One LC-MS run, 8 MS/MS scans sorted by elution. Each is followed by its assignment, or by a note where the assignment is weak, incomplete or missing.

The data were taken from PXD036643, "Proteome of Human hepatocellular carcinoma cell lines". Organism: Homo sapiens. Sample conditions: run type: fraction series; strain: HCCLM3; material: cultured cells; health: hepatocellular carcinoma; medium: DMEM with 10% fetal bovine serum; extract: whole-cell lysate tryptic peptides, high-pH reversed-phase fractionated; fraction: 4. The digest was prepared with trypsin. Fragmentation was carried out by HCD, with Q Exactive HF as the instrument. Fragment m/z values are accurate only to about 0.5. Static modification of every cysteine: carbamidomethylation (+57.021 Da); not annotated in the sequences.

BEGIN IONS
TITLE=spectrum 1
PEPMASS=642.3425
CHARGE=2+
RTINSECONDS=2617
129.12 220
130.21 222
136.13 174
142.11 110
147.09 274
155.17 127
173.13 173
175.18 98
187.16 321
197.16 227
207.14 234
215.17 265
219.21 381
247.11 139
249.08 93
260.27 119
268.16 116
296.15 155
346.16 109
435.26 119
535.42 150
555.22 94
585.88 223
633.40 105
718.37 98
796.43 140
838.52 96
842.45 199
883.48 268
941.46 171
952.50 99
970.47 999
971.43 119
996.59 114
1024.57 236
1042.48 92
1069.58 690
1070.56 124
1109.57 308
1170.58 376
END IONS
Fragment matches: y1-H2O (129.12), y1 (147.09), a2 (187.16), b2-H2O (197.16), b2 (215.17), y2 (260.27), b3-H2O (296.15), y10²⁺ (535.42), y5 (555.22), y11²⁺ (585.88), precursor-H2O²⁺ (633.40), y7 (796.43), y8 (883.48), y9-H2O (952.50), y9 (970.47), y9 iso1 (971.43), b10 (1024.57), y10 (1069.58), y10 iso1 (1070.56), a11 (1109.57), y11 (1170.58)
Peptide matches: {"LTVSSLQESGLK plus a sodium ion in place of a proton (+21.982 Da), site not determined": 0.90}

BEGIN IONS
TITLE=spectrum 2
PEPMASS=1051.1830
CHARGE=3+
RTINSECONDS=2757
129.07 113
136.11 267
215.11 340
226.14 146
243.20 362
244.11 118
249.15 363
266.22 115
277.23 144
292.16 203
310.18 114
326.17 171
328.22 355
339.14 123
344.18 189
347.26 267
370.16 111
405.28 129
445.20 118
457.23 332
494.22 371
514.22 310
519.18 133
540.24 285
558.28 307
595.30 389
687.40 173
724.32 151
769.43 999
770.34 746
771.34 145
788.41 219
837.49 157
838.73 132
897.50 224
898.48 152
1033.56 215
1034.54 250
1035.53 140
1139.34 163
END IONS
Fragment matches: imm Y (136.11), y2-NH3 (215.11), a2 (249.15), b2 (277.23), b3 (405.28), y5 (514.22), b4 (519.18), y8 (769.43), y9 (897.50), y9 iso1 (898.48), y10 (1034.54), y10 iso1 (1035.53), y23²⁺ (1139.34)
Peptide matches: {"IYQNIQDGSLDLN[Deamidated]AAESGVQHKPSAPQGGR": 0.75, "IYQNIQDGSLDLNAAESGVQ[Deamidated]HKPSAPQGGR": 0.05}
Same sequence; the site is what is uncertain.

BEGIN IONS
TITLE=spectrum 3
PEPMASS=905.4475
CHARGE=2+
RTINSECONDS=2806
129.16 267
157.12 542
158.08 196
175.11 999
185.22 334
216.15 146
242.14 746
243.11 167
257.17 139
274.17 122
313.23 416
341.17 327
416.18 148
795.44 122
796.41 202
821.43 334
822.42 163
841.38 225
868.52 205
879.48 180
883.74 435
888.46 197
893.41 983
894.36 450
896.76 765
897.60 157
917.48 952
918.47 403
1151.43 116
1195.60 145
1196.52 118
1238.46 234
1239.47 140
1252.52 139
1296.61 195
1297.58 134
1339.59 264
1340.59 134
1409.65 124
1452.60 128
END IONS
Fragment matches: a2 or y1-H2O (157.12), y1 (175.11), b2 (185.22), b3 (242.14), y2-NH3 (257.17), y2 (274.17), a4 (313.23), b4 (341.17), y4 (416.18), b10 (893.41), b10 iso1 (894.36), precursor-H2O²⁺ (896.76), y9 (917.48), y9 iso1 (918.47), y12-NH3 (1151.43), y13-NH3 (1238.46), y13-NH3 iso1 (1239.47), y14-NH3 (1339.59), y14-NH3 iso1 (1340.59), y15-NH3 (1452.60)
Peptide matches: {"AIGVLTSGGDAQGMNAAVR plus a sodium ion in place of a proton (+21.982 Da), site not determined": 0.40}

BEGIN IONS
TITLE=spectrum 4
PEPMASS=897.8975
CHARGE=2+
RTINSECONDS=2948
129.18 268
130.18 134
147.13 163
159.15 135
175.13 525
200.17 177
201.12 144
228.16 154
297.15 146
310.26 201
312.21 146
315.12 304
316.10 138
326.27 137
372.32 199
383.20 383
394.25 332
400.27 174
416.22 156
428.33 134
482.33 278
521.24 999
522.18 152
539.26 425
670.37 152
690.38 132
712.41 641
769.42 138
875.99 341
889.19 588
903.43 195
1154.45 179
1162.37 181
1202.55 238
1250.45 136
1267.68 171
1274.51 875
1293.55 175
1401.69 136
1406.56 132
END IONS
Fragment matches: imm W (159.15), y1 (175.13), b4 (394.25), y3 (521.24), y3 iso1 (522.18), precursor-H2O²⁺ (889.19), b12 (1274.51), y11 (1401.69), a13 (1406.56)
Peptide matches: {"KGADIMYTGTVDCWR and a sodium ion in place of a proton (+21.982 Da), position not fixed by the fragments": 0.40}

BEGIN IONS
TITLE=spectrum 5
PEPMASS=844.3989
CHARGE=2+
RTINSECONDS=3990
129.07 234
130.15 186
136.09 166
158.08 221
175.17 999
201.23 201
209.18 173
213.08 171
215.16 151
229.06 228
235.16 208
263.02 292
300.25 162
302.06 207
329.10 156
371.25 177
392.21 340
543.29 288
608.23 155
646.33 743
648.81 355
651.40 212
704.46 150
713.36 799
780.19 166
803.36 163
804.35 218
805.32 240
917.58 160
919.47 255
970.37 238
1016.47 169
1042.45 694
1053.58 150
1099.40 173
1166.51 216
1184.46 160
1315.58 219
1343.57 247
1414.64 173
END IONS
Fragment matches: y1-NH3 (158.08), y1 (175.17), y2-NH3 (229.06), a2 (235.16), b2 (263.02), b3 (392.21), y6 (646.33), y12²⁺ (648.81), y13-H2O²⁺ (704.46), y13²⁺ (713.36), y9 (919.47), b9 (1042.45), b10 (1099.40), y11-NH3 (1166.51), a12 (1315.58), b12 (1343.57), a13 (1414.64)
Peptide matches: {"FDEILEASDGIMVAR, carrying a sodium ion in place of a proton (+21.982 Da) at an undetermined site": 0.90}

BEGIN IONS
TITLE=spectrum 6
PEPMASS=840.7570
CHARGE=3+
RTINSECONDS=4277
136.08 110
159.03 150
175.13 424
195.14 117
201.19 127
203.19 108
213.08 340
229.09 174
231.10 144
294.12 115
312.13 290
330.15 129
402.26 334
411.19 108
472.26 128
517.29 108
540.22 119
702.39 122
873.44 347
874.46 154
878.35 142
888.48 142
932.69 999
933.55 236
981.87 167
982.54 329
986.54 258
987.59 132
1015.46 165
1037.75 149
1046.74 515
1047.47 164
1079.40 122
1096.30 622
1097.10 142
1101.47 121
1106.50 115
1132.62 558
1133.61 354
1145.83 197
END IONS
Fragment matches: imm W (159.03), y1 (175.13), a2 (203.19), b2-H2O (213.08), b2 (231.10), b3-H2O (312.13), b3 (330.15), y3 (402.26), b4-H2O (411.19), y4 (517.29), b5-H2O (540.22), y8 (873.44), y8 iso1 (874.46), y16²⁺ (932.69), y17²⁺ (981.87), y9 (986.54), y9 iso1 (987.59), y18-H2O²⁺ (1037.75), y18²⁺ (1046.74), y19²⁺ (1096.30), y10 (1101.47), y20²⁺ (1145.83)
Peptide matches: {"ETVVEVPQVTWEDIGGLEDVKR plus a sodium ion in place of a proton (+21.982 Da), site not determined": 0.90}

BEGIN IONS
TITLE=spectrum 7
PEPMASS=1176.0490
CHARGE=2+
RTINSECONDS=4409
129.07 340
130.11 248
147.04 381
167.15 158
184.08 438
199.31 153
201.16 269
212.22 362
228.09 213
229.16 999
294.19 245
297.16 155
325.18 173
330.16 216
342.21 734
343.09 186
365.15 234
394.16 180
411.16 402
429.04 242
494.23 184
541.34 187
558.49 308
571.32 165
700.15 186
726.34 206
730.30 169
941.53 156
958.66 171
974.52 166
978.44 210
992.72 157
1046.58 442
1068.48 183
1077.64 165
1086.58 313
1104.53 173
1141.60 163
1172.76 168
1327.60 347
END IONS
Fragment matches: y1-H2O (129.07), y1 (147.04), a2 (201.16), b2 (229.16), y2 (294.19), b3-NH3 (325.18), b3 (342.21), y3 (365.15), b4-H2O (411.16), b4 (429.04), y4 (494.23), a9 (978.44), b10 (1077.64), b12 (1327.60)
Peptide matches: {"NNLSFIETSALDSTNVEEAFK and a sodium ion in place of a proton (+21.982 Da), position not fixed by the fragments": 0.40}

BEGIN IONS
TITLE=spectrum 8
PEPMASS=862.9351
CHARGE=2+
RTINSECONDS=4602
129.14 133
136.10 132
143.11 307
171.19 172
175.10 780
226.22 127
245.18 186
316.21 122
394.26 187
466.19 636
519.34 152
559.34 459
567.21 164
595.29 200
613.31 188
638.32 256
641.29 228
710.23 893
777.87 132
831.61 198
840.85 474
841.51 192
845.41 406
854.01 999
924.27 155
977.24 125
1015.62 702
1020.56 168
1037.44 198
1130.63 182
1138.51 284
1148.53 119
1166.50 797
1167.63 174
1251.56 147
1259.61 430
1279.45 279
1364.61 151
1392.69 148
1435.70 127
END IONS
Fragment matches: a2 (143.11), b2 (171.19), y1 (175.10), y2-NH3 (245.18), y3-NH3 (316.21), b5 (466.19), y5 (559.34), a6 (567.21), b6 (595.29), b7 (710.23), y14²⁺ (777.87), precursor-H2O²⁺ (854.01), b9 (924.27), y9 (1015.62), b10 (1037.44), y10 (1130.63), a11 (1138.51), b11-H2O (1148.53), b11 (1166.50), b11 iso1 (1167.63), a12 (1251.56), y11 (1259.61), b12 (1279.45), b13 (1392.69), a14 (1435.70)
Peptide matches: {"GLGTDEDTLIEILASR, carrying a sodium ion in place of a proton (+21.982 Da) at an undetermined site": 0.90}